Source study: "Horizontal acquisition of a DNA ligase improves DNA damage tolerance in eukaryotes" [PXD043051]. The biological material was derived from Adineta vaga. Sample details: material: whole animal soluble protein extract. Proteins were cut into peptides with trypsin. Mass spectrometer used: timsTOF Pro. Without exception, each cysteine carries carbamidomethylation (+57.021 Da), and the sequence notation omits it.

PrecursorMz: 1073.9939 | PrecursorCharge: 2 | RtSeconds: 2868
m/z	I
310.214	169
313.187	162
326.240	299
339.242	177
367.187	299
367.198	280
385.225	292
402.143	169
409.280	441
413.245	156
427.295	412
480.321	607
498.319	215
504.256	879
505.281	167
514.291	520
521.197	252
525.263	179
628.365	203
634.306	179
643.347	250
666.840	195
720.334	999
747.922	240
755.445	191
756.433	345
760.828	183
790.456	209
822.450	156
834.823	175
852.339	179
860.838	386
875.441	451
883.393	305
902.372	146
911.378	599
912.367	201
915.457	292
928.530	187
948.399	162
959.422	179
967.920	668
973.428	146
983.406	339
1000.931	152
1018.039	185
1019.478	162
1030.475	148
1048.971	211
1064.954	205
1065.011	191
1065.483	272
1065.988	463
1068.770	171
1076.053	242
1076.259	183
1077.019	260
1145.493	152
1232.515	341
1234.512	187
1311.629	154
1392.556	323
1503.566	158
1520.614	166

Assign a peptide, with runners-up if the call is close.
VILTAEQCSDFYSEHYGK
Reliability: 99%
Lower-ranked matches: none close

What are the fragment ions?
b3	326.240
y3	367.198
b4-18	409.280
b4	427.295
b5-18	480.321
b5	498.319
y4	504.256
y6	720.334
b7	755.445
y14-17^2	852.339
y14^2	860.838
y7	883.393
y15-18^2	902.372
y15^2	911.378
b8	915.457
y16^2	967.920
b17^2	1000.931
y8	1030.475
precursor-17^2	1065.483
precursor-17^2 iso1	1065.988
y9	1145.493
y10	1232.515
y11	1392.556
y12-17	1503.566
y12	1520.614